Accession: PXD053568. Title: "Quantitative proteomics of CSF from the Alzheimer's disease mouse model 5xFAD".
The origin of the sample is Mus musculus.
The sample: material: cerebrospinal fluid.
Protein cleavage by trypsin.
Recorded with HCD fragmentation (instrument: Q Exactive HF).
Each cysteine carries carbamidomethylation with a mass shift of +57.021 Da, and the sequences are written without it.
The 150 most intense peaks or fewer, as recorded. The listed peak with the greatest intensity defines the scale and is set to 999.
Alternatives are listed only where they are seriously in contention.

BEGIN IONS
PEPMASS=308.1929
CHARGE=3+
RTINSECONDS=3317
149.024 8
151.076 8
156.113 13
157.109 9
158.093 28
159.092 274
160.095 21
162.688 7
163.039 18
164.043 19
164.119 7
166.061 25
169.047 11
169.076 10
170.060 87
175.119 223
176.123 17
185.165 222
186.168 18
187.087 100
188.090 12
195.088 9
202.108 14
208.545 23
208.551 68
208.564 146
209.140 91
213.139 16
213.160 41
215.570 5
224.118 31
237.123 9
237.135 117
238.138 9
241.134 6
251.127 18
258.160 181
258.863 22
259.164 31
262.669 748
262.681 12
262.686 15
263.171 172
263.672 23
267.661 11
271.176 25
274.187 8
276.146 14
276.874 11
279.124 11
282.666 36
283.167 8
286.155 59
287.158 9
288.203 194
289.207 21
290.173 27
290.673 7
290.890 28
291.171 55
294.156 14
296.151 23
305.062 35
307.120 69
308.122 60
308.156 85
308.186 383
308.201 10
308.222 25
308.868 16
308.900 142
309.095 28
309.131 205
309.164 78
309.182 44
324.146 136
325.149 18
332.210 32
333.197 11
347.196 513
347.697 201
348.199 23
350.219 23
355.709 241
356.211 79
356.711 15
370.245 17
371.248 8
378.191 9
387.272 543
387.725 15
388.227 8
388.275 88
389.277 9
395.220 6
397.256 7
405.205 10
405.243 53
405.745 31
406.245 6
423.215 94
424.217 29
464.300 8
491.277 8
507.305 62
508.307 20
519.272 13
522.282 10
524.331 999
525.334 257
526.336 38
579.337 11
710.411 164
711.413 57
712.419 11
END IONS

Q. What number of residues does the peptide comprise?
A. A total of 7 residues.

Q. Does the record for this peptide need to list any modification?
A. Negative.

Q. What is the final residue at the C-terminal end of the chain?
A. R, arginine.

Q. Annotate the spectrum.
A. 157.109 is y1-H2O | 158.093 is y1-NH3 | 159.092 is immonium W | 160.095 is immonium W iso1 | 175.119 is y1 | 176.123 is y1 iso1 | 185.165 is a2 | 186.168 is a2 iso1 | 209.140 is int HV-CO | 213.160 is b2 | 237.135 is int HV | 238.138 is int HV iso1 | 258.160 is int VW-CO | 259.164 is int VW-CO iso1 | 262.669 is y4++ | 263.171 is y4++ iso1 | 263.672 is y4++ iso2 | 271.176 is y2-NH3 | 286.155 is int VW | 287.158 is int VW iso1 | 288.203 is y2 | 289.207 is y2 iso1 | 296.151 is int WH-CO | 324.146 is int WH | 325.149 is int WH iso1 | 347.196 is y5-NH3++ | 347.697 is y5-NH3++ iso1 | 348.199 is y5-NH3++ iso2 | 350.219 is int HVI | 355.709 is y5++ | 356.211 is y5++ iso1 | 356.711 is y5++ iso2 | 370.245 is y3-NH3 | 371.248 is y3-NH3 iso1 | 387.272 is y3 | 388.275 is y3 iso1 | 389.277 is y3 iso2 | 405.243 is y6++ | 405.745 is y6++ iso1 | 406.245 is y6++ iso2 | 423.215 is int VWH | 424.217 is int VWH iso1 | 507.305 is y4-NH3 | 508.307 is y4-NH3 iso1 | 522.282 is int VWHV | 524.331 is y4 | 525.334 is y4 iso1 | 526.336 is y4 iso2 | 710.411 is y5 | 711.413 is y5 iso1 | 712.419 is y5 iso2

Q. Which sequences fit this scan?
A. IVWHVIR
Certainty: 99%

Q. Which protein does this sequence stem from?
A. Carboxypeptidase B2 (Cpb2, Q9JHH6), residues 414 to 420.

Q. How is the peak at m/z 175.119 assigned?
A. m/z 175.119 is assigned as y1, that is, the last residue (R), charge 1+.

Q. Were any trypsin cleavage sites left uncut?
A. Missed sites: 0.